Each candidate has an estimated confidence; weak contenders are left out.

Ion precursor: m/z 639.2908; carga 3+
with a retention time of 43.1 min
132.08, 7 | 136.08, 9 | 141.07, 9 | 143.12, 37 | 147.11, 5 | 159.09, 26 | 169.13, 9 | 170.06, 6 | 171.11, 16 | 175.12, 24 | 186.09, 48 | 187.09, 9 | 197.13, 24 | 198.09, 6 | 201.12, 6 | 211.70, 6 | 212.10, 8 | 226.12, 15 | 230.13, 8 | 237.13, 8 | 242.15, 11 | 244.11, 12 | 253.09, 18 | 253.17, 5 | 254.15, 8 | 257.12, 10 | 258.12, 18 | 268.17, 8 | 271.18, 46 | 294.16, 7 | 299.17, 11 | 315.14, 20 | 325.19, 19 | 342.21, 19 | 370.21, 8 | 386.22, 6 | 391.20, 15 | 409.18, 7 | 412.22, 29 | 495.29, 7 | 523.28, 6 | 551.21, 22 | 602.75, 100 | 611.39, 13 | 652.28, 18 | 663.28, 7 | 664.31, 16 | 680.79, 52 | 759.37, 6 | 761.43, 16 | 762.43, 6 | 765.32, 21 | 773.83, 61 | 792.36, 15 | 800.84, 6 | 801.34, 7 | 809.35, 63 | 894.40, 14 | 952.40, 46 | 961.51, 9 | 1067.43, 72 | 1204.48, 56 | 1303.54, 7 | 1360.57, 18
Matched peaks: 143.12: internal GL-CO | 159.09: W immonium | 171.11: internal GL | 175.12: y1 | 186.09: b3 | 230.13: internal AW-CO | 237.13: internal VH | 242.15: internal QL | 244.11: internal WG | 253.09: internal HD | 258.12: internal AW | 271.18: a4 | 294.16: internal GVH | 299.17: b4 | 315.14: internal AWG | 342.21: a5 | 370.21: b5 | 391.20: y3 | 409.18: internal GVHD | 602.75: y9(2+) | 652.28: y10(2+) | 664.31: y5 | 680.79: y11(2+) | 765.32: y12-NH3(2+) | 773.83: y12(2+) | 792.36: y6 | 800.84: y13-NH3(2+) | 801.34: y13-NH3(2+) M+1 | 809.35: y13(2+) | 894.40: y15(2+) | 952.40: y7 | 1067.43: y8 | 1204.48: y9 | 1303.54: y10 | 1360.57: y11
Proposed peptide: GAGLAWGVHDC[+57.0215]QLC[+57.0215]SER (confidence 99%)
Chemical formula: C79H122N26O26S2 | Backbone bonds with an ion: 13 of 16 | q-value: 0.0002 | From protein: Latent-transforming growth factor beta-binding protein 4 (LTBP4, Q8N2S1) | Protein positions: 314-330 | Species: Homo sapiens | Precursor neutral mass: 1914.851 Da | Stretches of unproven order: G1-A2, L13-C14, S15-E16

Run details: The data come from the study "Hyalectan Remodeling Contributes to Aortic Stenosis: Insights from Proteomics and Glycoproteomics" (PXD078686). Material from Homo sapiens was analysed. Sample details: material: aortic valve leaflet; extract: 4 M guanidine hydrochloride extract (core matrisome), deglycosylated. The digest was prepared with trypsin. How were the spectra acquired? On Q Exactive HF, using HCD.